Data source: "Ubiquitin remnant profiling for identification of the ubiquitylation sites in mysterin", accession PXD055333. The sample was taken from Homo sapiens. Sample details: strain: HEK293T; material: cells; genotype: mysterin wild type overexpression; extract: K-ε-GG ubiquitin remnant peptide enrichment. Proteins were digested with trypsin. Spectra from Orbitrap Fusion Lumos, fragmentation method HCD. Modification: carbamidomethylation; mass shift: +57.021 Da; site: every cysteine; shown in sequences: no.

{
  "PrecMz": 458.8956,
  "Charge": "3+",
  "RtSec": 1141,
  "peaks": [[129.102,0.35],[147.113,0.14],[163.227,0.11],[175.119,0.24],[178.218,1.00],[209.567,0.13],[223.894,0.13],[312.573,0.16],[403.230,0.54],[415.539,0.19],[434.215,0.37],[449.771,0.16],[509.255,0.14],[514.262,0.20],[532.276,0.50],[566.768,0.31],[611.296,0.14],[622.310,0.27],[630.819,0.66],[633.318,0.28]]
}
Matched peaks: y1 = 175.119, y3 = 403.230, y8++ = 509.255, y4-H2O = 514.262, y4 = 532.276, y9++ = 566.768, b4-NH3 = 611.296, y5 = 633.318
Rank 1: K(+114.04)DRNNTEVER (near certain, 99%)
Mods: a diglycine remnant of ubiquitin on K1 | Intensity explained: 39% | Bonds covered: 6 of 9 | Protein match: E3 ubiquitin-protein ligase RNF213 (RNF213, Q63HN8) | Position in protein: 1599-1608 | Protein's organism: Homo sapiens | Order not fixed by the main ion series: R3-N5, V8-E9